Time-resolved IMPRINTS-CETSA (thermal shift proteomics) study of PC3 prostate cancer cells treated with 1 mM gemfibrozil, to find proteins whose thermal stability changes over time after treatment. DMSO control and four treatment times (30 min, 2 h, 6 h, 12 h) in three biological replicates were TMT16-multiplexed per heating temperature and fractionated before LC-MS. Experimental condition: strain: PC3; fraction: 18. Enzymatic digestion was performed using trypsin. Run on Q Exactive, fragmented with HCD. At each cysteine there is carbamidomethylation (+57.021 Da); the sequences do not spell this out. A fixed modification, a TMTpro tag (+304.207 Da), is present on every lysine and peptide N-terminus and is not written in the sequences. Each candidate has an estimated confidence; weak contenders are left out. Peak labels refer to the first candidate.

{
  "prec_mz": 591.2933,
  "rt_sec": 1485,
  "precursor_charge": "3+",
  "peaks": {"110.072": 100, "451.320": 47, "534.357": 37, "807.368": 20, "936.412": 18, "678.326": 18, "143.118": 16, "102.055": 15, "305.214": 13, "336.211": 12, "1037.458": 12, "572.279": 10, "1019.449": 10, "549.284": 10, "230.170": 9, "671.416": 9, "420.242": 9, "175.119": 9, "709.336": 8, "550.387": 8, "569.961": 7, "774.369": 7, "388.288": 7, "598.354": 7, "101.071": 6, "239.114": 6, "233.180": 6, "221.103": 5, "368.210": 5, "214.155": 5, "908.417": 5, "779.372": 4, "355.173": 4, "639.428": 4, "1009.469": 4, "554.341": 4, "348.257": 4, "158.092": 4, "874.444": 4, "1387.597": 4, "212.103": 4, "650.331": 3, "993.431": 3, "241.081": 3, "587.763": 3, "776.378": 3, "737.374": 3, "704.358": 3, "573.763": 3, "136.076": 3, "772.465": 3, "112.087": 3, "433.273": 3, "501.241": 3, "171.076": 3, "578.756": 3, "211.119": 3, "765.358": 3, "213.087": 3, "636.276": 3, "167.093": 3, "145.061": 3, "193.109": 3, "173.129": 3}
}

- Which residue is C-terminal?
  Lysine, K.

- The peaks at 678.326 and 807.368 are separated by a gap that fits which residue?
  Spacing 129.042 -> glutamate (E), residue mass 129.043.

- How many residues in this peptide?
  It has 9 residues.

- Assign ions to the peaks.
  451.320: y_1
598.354: y_2
368.210: y_3(2+)
420.242: b_1
549.284: b_2
678.326: b_3
807.368: b_4
936.412: b_5
1037.458: b_6
587.763: b_7(2+)
534.357: y_2-CH4SO
671.416: y_3-CH4SO
336.211: y_3-CH4SO(2+)
772.465: y_4-CH4SO
1019.449: b_6-H2O
578.756: b_7-H2O(2+)
650.331: a_3
779.372: a_4
908.417: a_5
1009.469: a_6
569.961: p-CH4SO(3+)
211.119: int TH-CO
221.103: int TH-H2O
239.114: int TH
102.055: imm E
110.072: imm H
305.214: cleaved tag

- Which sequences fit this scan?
  - DEEEETHM[Oxidation]K, 0.99

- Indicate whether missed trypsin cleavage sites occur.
  None were missed.

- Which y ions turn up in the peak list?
  y1, y2 and y3.